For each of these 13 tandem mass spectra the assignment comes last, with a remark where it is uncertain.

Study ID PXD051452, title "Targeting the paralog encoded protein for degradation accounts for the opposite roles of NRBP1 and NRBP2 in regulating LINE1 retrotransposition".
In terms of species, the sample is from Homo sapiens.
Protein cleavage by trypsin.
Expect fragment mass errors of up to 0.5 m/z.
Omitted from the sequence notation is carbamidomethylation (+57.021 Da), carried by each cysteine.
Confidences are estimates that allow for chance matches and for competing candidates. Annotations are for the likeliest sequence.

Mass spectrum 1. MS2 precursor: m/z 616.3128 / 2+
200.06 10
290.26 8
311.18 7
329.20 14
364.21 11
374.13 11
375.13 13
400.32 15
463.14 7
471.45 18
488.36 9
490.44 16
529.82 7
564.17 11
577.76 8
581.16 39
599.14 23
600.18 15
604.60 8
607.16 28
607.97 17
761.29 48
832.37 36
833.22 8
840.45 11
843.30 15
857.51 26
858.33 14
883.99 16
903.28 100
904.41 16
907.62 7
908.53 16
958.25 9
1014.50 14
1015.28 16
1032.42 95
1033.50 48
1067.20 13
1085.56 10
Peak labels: 375.13: y3, 490.44: y4, 761.29: y6, 832.37: y7, 903.28: y8, 1032.42: y9, 581.16: y10^2, 200.06: b2, 329.20: b3, 400.32: b4, 471.45: b5, 857.51: b8, 1085.56: b10, 1014.50: y9-18, 311.18: b3-18, 840.45: b8-17, 607.16: parent-18^2, 833.22: y7 13C, 858.33: b8 13C, 904.41: y8 13C, 1033.50: y9 13C
Peptide: AKEAAE[Methyl]QDVEK - 65%; else AKEAAEQDVE[Methyl]K - 10%; else AKEAAEQD[Methyl]VEK - 10%
Neutral mass: 1230.611 Da

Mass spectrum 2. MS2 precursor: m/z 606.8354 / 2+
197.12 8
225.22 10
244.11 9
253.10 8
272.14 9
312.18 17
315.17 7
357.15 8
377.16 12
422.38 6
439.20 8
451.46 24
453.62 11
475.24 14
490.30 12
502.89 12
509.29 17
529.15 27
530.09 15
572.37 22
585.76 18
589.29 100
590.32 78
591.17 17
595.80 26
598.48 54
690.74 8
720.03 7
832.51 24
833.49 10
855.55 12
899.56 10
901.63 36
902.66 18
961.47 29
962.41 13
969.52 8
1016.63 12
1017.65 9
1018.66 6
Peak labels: 244.11: y2, 315.17: y3, 901.63: y8, 451.46: y8^2, 1016.63: y9, 197.12: b2, 312.18: b3, 572.37: b5, 969.52: b9, 902.66: y8 13C, 1017.65: y9 13C
Peptide: [Delta:H(2)C(2)]-GLDPYNVLAPK - 80%
Neutral mass: 1211.656 Da

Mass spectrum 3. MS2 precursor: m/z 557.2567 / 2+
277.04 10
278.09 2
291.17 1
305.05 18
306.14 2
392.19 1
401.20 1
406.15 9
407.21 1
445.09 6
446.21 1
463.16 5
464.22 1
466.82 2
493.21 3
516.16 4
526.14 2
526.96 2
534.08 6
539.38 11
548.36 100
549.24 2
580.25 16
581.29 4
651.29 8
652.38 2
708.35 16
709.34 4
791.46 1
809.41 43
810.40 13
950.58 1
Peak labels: 291.17: y3, 392.19: y4, 493.21: y5, 580.25: y6, 651.29: y7, 708.35: y8, 809.41: y9, 305.05: b2, 406.15: b3, 463.16: b4, 534.08: b5, 445.09: b4-18, 516.16: b5-18, 277.04: a2, 548.36: parent-18^2, 407.21: b3 13C, 446.21: b4-18 13C, 464.22: b4 13C, 581.29: y6 13C, 652.38: y7 13C, 709.34: y8 13C, 810.40: y9 13C
Peptide: [Delta:H(2)C(2)]-YDTGASTTGSK - 80%
Neutral mass: 1112.499 Da

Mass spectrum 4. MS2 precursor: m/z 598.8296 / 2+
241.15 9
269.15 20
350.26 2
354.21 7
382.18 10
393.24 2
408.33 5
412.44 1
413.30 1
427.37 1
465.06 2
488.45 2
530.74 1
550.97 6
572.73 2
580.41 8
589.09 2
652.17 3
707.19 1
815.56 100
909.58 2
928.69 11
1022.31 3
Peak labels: 488.45: y4, 815.56: y7, 408.33: y7^2, 928.69: y8, 269.15: b2, 382.18: b3, 580.41: b5, 909.58: b8, 241.15: a2, 354.21: a3
Peptide: [Delta:H(2)C(2)]-ELIPTEEALR - 85%
PTMs: an acetaldehyde adduct on the N-terminus
Precursor mass error: -0.2 ppm
Intensity explained: 87%
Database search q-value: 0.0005
Neutral mass: 1195.645 Da

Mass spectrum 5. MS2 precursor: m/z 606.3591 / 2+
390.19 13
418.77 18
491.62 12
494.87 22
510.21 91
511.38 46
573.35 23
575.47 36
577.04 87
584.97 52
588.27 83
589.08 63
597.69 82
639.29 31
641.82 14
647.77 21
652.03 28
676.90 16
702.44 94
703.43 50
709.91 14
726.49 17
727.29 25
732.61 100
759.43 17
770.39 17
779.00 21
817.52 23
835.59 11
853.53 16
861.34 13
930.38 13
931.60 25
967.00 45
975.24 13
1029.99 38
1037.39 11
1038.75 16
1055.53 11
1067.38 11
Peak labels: 573.35: y5, 702.44: y6, 817.52: y7, 930.38: y8, 510.21: b4, 639.29: b5, 853.53: b7, 835.59: b7-18, 597.69: parent-18^2, 703.43: y6 13C
Peptide: [Delta:H(2)C(2)]-RVLDELTLAR - 60%
Neutral mass: 1210.704 Da

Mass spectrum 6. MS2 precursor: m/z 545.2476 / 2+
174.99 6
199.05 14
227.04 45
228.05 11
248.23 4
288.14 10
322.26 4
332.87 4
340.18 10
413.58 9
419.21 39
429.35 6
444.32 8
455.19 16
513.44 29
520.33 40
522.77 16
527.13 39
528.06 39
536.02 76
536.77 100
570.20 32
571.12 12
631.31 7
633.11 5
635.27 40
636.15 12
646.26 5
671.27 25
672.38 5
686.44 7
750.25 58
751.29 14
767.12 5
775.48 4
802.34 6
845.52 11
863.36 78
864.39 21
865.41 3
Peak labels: 174.99: y1, 419.21: y3, 520.33: y4, 635.27: y5, 750.25: y6, 863.36: y7, 227.04: b2, 340.18: b3, 455.19: b4, 570.20: b5, 671.27: b6, 199.05: a2, 536.02: parent-18^2, 571.12: b5 13C, 636.15: y5 13C, 672.38: b6 13C, 751.29: y6 13C, 864.39: y7 13C
Peptide: [Delta:H(2)C(2)]-AELDDTPM[Oxidation]R - 80%; else [Delta:H(2)C(2)]-AELDDTP[Oxidation]MR - 5%
Neutral mass: 1088.481 Da

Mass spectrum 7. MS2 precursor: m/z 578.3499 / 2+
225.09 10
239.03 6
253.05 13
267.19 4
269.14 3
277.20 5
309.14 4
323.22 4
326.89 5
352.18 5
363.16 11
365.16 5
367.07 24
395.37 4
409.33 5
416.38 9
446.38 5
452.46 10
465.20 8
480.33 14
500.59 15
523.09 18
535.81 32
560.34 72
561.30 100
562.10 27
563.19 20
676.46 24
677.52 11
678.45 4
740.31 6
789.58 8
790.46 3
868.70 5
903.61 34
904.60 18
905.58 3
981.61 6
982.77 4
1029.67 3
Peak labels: 416.38: y3, 676.46: y5, 789.58: y6, 395.37: y6^2, 903.61: y7, 452.46: y7^2, 253.05: b2, 367.07: b3, 480.33: b4, 740.31: b6, 868.70: b7, 981.61: b8, 225.09: a2, 677.52: y5 13C, 790.46: y6 13C, 904.60: y7 13C, 982.77: b8 13C
Peptide: [Delta:H(2)C(2)]-LLNILM[Oxidation]QLR - 90%
PTMs: an acetaldehyde adduct on the N-terminus and oxidation on M6
Precursor mass error: +0.6 ppm
Intensity explained: 36%
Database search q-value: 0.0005
Neutral mass: 1154.685 Da

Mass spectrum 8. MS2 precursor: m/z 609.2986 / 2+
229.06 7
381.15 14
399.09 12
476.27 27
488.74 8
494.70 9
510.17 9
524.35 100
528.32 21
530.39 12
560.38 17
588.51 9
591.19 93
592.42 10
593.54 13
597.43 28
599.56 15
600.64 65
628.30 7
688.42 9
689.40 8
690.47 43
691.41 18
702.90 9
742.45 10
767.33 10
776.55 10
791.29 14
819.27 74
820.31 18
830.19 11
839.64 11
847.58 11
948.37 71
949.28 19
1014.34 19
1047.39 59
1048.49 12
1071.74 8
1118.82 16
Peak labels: 476.27: y4, 591.19: y5, 690.47: y6, 819.27: y7, 948.37: y8, 1047.39: y9, 524.35: y9^2, 399.09: b4, 528.32: b5, 742.45: b7, 1014.34: b9, 381.15: b4-18, 510.17: b5-18, 600.64: parent-18^2, 691.41: y6 13C, 820.31: y7 13C, 949.28: y8 13C, 1048.49: y9 13C
Peptide: VAVEEVDE[Methyl]EGK - 45%; else VAVEEVDEE[Methyl]GK - 45%
Neutral mass: 1216.583 Da

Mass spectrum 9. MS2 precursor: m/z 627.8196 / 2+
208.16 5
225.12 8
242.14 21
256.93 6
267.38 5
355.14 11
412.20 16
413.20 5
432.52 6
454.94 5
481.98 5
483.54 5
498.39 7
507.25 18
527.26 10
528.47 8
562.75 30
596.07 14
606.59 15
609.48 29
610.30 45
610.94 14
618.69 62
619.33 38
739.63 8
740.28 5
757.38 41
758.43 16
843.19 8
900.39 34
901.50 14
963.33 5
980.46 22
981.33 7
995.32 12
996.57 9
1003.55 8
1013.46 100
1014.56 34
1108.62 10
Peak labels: 412.20: y3, 527.26: y4, 757.38: y6, 900.39: y7, 1013.46: y8, 507.25: y8^2, 242.14: b2, 355.14: b3, 980.46: b8, 1108.62: b9, 740.28: y6-17, 225.12: b2-17, 963.33: b8-17, 610.30: b5-17 or y5-18, 618.69: parent-18^2, 413.20: y3 13C, 758.43: y6 13C, 901.50: y7 13C, 981.33: b8 13C, 1014.56: y8 13C
Peptide: LQLE[Methyl]ETDHQK - 90%
PTMs: methylation on E4
Precursor mass error: -0.4 ppm
Intensity explained: 67%
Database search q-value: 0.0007
Neutral mass: 1253.625 Da

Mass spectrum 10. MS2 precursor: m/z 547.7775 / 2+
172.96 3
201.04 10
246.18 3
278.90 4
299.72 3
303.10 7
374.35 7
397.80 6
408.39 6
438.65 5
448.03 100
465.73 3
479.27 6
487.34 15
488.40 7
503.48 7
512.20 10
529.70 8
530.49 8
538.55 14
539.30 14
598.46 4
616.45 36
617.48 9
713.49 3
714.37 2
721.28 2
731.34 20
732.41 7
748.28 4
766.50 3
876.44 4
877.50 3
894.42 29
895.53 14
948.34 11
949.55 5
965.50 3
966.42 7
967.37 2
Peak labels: 303.10: y2, 374.35: y3, 487.34: y4, 616.45: y5, 731.34: y6, 894.42: y7, 448.03: y7^2, 512.20: y8^2, 201.04: b2, 479.27: b4, 721.28: b6, 948.34: b8, 598.46: y5-18, 713.49: y6-18, 876.44: y7-18, 172.96: a2, 538.55: parent-18^2, 617.48: y5 13C, 732.41: y6 13C, 895.53: y7 13C
Peptide: AQ[Deamidated]YDELARK - 99%
PTMs: deamidation on Q2
Precursor mass error: +0.1 ppm
Intensity explained: 75%
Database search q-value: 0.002
Neutral mass: 1093.540 Da

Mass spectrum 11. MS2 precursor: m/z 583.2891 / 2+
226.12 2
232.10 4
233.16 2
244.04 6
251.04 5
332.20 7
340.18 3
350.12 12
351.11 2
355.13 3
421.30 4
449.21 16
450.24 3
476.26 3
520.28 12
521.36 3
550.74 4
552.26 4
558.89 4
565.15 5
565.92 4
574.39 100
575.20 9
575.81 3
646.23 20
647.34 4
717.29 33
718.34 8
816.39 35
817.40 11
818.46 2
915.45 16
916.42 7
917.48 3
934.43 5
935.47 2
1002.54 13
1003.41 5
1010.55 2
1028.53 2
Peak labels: 232.10: y2, 646.23: y8, 717.29: y9, 816.39: y10, 915.45: y11, 1002.54: y12, 251.04: b2, 350.12: b3, 449.21: b4, 520.28: b5, 934.43: b11, 332.20: b3-18, 421.30: a4, 574.39: parent-18^2, 351.11: b3 13C, 450.24: b4 13C, 521.36: b5 13C, 647.34: y8 13C, 718.34: y9 13C, 817.40: y10 13C, 935.47: b11 13C, 1003.41: y12 13C
Peptide: [Delta:H(2)C(2)]-HSVVAGGGGGEGR - 85%
PTMs: an acetaldehyde adduct on the N-terminus
Precursor mass error: +0.1 ppm
Intensity explained: 83%
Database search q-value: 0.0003
Neutral mass: 1164.564 Da

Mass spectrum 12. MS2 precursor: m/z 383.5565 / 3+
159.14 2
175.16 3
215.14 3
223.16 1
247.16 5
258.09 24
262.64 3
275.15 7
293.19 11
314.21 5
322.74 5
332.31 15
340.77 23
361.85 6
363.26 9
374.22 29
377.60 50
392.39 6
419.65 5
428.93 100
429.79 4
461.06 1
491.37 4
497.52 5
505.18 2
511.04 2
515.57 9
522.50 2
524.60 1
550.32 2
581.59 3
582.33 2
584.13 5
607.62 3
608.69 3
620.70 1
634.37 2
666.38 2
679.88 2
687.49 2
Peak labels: 175.16: y1, 515.57: y4, 258.09: y4^2, 322.74: y5^2, 428.93: y7^2, 497.52: y8^2, 332.31: y8^3, 293.19: b2, 392.39: b3, 275.15: b2-18, 374.22: b3-18, 687.49: b6-18, 377.60: parent-18^3
Peptide: [Delta:H(2)C(2)]-EHVIEALRR - 80%
Neutral mass: 1147.648 Da

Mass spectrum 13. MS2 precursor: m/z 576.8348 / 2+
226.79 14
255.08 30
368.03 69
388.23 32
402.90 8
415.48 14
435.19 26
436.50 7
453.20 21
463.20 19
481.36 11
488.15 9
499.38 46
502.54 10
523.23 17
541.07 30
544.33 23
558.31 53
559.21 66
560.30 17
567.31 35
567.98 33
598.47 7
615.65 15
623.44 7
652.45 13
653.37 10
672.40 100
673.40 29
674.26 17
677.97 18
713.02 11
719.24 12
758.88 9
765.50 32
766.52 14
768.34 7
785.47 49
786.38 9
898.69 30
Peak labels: 388.23: y4, 672.40: y7, 785.47: y8, 898.69: y9, 255.08: b2, 368.03: b3, 481.36: b4, 652.45: b6, 765.50: b7, 598.47: y6-17, 768.34: y8-17, 463.20: b4-18, 453.20: a4, 567.98: parent-18^2, 673.40: y7 13C, 766.52: b7 13C, 786.38: y8 13C
Peptide: [Delta:H(2)C(2)]-LDLLGNLPGSK - 85%
PTMs: an acetaldehyde adduct on the N-terminus
Precursor mass error: +0.0 ppm
Intensity explained: 52%
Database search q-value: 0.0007
Neutral mass: 1151.655 Da